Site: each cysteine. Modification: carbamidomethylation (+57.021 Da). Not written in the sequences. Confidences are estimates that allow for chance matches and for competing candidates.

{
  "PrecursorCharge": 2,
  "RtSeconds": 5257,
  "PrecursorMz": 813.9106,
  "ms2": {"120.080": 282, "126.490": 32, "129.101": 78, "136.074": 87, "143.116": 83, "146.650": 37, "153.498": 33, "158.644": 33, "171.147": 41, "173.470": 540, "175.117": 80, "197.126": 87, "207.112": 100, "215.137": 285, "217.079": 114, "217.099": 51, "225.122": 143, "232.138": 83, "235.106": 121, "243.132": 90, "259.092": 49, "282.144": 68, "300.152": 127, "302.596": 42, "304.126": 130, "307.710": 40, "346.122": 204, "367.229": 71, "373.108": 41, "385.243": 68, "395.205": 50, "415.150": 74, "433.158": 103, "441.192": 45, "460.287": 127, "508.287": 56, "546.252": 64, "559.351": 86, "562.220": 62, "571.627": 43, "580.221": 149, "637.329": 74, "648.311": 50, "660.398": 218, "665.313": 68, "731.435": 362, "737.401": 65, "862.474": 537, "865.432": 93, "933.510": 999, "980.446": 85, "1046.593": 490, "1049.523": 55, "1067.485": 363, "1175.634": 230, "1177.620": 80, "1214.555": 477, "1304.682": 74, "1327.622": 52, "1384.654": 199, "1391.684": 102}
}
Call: EIGLFSDEVELYGR (confidence 0.90)
Formula: C73H111N17O25 | Error: +8.0 ppm | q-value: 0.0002
Identified fragments: imm. F = 120.080 | imm. Y = 136.074 | y1 = 175.117 | a2 = 215.137 | b2-H2O = 225.122 | y2 = 232.138 | b2 = 243.132 | b3-H2O = 282.144 | b3 = 300.152 | y3 = 395.205 | y4 = 508.287 | y5 = 637.329 | y7 = 865.432 | y8 = 980.446 | y9 = 1067.485 | y10 = 1214.555 | y11 = 1327.622 | y12 = 1384.654
Probably mixed in: FSSEEIAMATVTALR (2+), giving b2 = 235.106 | y5 = 559.351 | b5 = 580.221 | y6 = 660.398 | y7 = 731.435 | y8 = 862.474 | y9 = 933.510 | y10 = 1046.593 | y11 = 1175.634 | y12 = 1304.682

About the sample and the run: Sample from Labeo rohita. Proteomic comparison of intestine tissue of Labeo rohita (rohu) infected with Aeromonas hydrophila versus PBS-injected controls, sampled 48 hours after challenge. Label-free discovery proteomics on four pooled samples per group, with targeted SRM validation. The sample: material: intestine tissue; treatment: vehicle (PBS injection); time: 48 hours post infection. The peptides result from digestion with trypsin. Measured on Orbitrap Fusion (HCD).